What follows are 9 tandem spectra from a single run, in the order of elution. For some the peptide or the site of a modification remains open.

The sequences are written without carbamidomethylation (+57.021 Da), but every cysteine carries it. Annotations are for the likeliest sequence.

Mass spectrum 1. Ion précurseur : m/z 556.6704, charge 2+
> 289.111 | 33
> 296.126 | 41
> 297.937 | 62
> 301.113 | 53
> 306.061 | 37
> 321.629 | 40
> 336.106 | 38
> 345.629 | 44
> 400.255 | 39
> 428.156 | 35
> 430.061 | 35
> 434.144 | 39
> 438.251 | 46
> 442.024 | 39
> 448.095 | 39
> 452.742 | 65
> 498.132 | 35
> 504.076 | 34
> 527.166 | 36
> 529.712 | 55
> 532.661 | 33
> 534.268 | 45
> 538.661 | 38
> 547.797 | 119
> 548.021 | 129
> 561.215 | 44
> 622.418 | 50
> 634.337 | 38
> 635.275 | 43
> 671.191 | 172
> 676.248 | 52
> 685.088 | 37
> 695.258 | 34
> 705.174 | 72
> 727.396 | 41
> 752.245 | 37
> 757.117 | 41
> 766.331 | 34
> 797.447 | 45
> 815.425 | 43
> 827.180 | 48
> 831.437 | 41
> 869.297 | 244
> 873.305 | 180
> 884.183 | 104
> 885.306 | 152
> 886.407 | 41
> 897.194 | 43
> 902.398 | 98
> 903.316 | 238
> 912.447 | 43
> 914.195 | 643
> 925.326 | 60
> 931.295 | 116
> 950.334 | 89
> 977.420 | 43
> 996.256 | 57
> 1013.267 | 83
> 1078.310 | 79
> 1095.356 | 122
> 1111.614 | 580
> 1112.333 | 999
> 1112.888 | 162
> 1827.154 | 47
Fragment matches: no ion series assigned
Peptide call: unidentified

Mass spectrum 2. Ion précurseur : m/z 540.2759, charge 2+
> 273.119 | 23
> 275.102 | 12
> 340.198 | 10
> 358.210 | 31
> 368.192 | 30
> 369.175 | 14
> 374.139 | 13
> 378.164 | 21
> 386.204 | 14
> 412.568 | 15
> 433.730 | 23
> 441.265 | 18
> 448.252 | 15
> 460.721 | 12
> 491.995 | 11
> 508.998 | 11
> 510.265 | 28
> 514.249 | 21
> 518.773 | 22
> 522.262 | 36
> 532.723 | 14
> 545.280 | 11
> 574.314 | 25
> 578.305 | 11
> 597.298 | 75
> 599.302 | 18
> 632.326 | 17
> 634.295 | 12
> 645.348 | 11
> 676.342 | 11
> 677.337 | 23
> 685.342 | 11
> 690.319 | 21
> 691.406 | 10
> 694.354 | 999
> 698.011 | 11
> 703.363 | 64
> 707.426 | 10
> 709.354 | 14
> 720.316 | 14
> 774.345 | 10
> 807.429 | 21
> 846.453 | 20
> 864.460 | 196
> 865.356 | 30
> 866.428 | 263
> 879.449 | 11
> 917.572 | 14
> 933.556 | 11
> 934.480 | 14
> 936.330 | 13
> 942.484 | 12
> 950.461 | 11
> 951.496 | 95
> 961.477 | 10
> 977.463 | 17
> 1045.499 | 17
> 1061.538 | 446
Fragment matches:
510.265	y4
597.298	y5
694.354	y6
807.429	y7
864.460	y8
951.496	y9
273.119	b3
386.204	b4
676.342	y6-H2O
677.337	y6-NH3
846.453	y8-H2O
934.480	y9-NH3
368.192	b4-H2O
369.175	b4-NH3
358.210	a4
Peptide call: QSGLPSYTAR
Match confidence: secure, 98%

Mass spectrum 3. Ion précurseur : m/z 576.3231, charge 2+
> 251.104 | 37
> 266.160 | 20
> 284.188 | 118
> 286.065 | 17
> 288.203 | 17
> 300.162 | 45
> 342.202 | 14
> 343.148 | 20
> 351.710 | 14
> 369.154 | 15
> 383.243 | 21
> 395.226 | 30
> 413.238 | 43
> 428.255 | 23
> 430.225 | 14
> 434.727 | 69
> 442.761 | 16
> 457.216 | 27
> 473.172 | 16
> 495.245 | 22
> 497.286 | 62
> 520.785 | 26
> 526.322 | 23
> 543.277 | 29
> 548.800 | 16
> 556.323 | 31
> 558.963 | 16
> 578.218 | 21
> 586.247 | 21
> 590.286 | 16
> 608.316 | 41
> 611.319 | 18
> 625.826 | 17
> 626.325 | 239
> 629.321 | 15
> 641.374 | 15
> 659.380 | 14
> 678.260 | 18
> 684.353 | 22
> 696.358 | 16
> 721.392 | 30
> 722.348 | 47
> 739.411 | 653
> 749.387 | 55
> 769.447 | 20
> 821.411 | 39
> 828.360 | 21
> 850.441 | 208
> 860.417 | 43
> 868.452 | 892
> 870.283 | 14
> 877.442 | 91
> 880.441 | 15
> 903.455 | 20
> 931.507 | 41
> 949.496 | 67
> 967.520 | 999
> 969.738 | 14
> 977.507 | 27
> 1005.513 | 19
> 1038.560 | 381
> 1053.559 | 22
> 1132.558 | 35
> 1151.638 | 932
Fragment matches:
383.243	y3
497.286	y4
626.325	y5
739.411	y6
868.452	y7
434.727	y7^2
967.520	y8
1038.560	y9
413.238	b4
526.322	b5
266.160	y2-H2O
608.316	y5-H2O
721.392	y6-H2O
850.441	y7-H2O
949.496	y8-H2O
395.226	b4-H2O
1151.638	precursor
342.202	int. VEL
Peptide call: LAVELENVHK
Match confidence: secure, 99%

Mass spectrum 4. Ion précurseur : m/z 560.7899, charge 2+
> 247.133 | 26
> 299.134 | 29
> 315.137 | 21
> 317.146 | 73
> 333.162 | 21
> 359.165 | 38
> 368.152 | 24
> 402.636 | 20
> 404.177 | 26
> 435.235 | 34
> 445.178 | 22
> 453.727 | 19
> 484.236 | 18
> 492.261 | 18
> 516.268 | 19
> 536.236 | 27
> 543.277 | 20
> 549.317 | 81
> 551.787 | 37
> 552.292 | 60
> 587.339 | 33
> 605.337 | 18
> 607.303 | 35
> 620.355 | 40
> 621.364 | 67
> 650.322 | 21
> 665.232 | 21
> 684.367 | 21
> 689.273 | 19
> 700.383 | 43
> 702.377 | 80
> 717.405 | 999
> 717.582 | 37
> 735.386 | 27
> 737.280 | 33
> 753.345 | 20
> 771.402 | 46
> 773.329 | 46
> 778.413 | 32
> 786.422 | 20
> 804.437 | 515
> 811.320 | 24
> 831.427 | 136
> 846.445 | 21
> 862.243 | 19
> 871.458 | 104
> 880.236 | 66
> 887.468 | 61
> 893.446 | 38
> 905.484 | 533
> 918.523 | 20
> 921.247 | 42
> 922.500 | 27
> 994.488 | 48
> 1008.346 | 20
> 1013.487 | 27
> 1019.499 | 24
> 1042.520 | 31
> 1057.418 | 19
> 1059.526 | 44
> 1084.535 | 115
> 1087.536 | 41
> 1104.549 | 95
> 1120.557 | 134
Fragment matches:
549.317	y4
620.355	y5
717.405	y6
804.437	y7
905.484	y8
317.146	b3
404.177	b4
700.383	y6-NH3
786.422	y7-H2O
887.468	y8-H2O
299.134	b3-H2O
551.787	precursor-H2O^2
Peptide call: TNTSPALFNR
Match confidence: probable, 95%

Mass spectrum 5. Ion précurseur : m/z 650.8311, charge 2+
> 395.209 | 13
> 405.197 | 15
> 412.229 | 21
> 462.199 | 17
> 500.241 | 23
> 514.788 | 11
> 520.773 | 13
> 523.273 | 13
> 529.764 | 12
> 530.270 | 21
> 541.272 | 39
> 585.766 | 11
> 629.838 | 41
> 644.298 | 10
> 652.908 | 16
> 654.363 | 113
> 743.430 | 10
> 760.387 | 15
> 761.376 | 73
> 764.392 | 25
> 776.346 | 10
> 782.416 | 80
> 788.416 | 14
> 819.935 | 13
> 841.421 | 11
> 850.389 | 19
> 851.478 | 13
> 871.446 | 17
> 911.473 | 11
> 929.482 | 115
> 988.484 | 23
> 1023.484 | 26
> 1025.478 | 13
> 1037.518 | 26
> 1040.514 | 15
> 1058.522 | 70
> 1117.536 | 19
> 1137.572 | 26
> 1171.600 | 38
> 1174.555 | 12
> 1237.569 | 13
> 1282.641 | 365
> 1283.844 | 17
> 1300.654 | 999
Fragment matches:
412.229	y3
541.272	y4
654.363	y5
782.416	y6
929.482	y7
1058.522	y8
529.764	y8^2
1171.600	y9
760.387	b6
395.209	y3-NH3
764.392	y6-H2O
911.473	y7-H2O
1040.514	y8-H2O
1300.654	precursor
Peptide call: ELEFQLEQHK
Match confidence: secure, 99%

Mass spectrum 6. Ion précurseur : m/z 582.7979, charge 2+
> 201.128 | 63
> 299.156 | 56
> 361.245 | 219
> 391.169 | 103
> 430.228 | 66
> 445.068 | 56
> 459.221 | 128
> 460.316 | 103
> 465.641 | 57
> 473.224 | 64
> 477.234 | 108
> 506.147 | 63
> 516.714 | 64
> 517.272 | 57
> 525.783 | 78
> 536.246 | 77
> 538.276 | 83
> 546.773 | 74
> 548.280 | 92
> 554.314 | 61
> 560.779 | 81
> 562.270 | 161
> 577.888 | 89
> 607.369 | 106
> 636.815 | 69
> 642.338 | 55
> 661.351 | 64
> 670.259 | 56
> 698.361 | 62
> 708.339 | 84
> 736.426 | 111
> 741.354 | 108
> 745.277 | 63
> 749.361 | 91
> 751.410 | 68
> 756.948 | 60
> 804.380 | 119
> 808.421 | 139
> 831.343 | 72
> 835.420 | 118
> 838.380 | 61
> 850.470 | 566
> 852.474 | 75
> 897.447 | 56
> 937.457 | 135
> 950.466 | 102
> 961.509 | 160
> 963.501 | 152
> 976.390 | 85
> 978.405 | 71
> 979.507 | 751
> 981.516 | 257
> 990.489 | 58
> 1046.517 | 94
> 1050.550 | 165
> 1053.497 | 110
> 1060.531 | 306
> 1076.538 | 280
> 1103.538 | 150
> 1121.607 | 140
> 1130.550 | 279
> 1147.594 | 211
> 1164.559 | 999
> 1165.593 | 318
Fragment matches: no ion series assigned
Peptide call: no confident match

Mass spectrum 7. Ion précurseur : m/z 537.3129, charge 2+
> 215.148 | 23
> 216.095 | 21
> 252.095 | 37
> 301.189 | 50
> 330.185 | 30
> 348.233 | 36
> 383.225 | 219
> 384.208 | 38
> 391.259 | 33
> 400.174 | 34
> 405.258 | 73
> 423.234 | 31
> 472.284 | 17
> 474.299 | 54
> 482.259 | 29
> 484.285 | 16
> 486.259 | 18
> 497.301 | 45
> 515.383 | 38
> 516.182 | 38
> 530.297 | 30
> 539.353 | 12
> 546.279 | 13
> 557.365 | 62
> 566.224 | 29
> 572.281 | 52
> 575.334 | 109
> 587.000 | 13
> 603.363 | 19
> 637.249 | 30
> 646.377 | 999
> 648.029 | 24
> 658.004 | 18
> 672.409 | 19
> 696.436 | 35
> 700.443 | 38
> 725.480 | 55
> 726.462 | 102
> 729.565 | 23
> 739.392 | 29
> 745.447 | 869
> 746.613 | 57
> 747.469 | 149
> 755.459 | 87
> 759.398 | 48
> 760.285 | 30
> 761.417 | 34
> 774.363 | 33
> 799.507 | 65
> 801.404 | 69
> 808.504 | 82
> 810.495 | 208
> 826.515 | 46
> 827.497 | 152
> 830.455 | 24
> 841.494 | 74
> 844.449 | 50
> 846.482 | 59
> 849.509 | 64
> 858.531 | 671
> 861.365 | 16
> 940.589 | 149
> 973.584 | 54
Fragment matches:
575.334	y5
646.377	y6
745.447	y7
858.531	y8
216.095	b2
841.494	y8-NH3
482.259	b5-NH3
301.189	a3
Peptide call: TNLVAEVTVK
Match confidence: outside chance, 35%

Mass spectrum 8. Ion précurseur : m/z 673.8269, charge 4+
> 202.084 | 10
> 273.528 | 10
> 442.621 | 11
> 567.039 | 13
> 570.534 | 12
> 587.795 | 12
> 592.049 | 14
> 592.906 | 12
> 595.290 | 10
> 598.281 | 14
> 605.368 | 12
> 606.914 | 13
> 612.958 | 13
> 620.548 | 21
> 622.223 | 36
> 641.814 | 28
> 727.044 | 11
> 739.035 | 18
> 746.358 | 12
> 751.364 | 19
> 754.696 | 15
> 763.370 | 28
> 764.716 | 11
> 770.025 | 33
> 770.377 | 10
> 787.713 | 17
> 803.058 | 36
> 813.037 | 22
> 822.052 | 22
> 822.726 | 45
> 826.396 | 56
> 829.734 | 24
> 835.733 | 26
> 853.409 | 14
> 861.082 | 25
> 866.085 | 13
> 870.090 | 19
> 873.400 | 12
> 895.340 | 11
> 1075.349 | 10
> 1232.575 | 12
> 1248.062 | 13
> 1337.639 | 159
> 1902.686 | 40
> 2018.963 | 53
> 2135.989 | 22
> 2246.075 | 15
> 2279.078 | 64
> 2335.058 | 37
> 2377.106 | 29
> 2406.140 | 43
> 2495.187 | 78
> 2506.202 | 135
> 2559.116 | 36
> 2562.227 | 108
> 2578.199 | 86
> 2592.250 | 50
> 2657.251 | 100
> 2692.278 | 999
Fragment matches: no ion series assigned
Peptide call: not identified

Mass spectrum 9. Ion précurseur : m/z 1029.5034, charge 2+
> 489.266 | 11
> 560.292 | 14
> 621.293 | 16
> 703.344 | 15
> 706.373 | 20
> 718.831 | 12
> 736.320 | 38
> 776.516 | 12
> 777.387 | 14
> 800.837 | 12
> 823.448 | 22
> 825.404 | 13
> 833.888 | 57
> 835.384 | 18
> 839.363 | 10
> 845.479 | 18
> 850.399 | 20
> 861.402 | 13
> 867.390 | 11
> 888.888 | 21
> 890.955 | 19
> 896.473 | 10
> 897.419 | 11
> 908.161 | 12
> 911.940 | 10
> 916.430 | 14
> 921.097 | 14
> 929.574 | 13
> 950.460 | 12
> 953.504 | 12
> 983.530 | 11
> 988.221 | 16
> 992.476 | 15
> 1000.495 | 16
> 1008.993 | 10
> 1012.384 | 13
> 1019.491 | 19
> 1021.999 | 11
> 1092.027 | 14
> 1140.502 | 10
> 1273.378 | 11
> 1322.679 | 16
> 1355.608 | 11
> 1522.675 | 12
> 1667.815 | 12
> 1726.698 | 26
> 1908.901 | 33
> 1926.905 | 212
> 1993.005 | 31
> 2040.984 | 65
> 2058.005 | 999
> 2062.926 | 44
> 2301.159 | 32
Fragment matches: no ion series assigned
Peptide call: unidentified

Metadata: The sample was sourced from Phytophthora nicotianae. The study asks which membrane proteins of Phytophthora parasitica zoospores could mediate environmental sensing, and whether they are polarized between flagella and cell body. Flagella and cell bodies were separated by vortexing, enriched for membrane proteins, gel-fractionated into bands and analysed by label-free LC-MS/MS in four biological replicates per fraction. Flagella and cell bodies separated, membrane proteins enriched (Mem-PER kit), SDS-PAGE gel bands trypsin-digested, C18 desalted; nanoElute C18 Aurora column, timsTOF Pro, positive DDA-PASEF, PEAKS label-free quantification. The sample: material: zoospore cell body membrane fraction; time: zoospore stage; medium: V8 liquid medium, then 2% water agar for 7 days, zoospores released in water; extract: membrane-enriched (Mem-PER), SDS-PAGE gel band in-gel tryptic digest. The protease used was trypsin. The mass spectrometer used for acquisition was timsTOF Pro.